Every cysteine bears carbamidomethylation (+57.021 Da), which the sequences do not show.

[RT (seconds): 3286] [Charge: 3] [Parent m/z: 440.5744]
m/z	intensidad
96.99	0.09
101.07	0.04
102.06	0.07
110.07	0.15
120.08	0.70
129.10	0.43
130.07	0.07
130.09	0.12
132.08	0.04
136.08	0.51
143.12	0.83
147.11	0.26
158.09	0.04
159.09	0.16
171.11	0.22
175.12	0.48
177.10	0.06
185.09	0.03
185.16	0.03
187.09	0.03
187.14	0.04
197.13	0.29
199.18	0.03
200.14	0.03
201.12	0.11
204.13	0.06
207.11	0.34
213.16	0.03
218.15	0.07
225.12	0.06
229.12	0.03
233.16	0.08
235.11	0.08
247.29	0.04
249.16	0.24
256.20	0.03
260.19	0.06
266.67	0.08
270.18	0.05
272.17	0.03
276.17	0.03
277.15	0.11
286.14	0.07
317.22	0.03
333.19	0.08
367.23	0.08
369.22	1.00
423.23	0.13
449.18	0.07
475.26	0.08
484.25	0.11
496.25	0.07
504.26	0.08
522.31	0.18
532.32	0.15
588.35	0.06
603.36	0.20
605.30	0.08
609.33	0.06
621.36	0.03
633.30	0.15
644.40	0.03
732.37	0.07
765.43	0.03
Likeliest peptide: ARFEEVLAWAK (confidence 0.99)
PTMs: none; Formula: C62H94N16O16; Mass error: -1.5 ppm; Cleavages seen: 6 of 10; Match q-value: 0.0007; Species: Homo sapiens
Annotated peaks: imm E 102.06, imm F 120.08, y1-H2O 129.10, y1-NH3 130.09, y1 147.11, imm W 159.09, y2-H2O 200.14, y2-NH3 201.12, y2 218.15, b7++ 423.23, y4 475.26, b4 504.26, y5 588.35, a5 605.30, b5 633.30, b6 732.37

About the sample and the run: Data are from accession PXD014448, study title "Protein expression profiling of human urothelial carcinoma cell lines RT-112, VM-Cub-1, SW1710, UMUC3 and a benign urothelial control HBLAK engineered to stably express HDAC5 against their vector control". The sample under study is from Homo sapiens. Experimental condition: strain: UM-UC-3; material: cultured cells; genotype: empty vector control; health: urothelial carcinoma; medium: DMEM GlutaMAX with 10% fetal calf serum. Enzyme used for proteolysis: trypsin. The mass spectrometer used was Q Exactive, with HCD as the fragmentation method.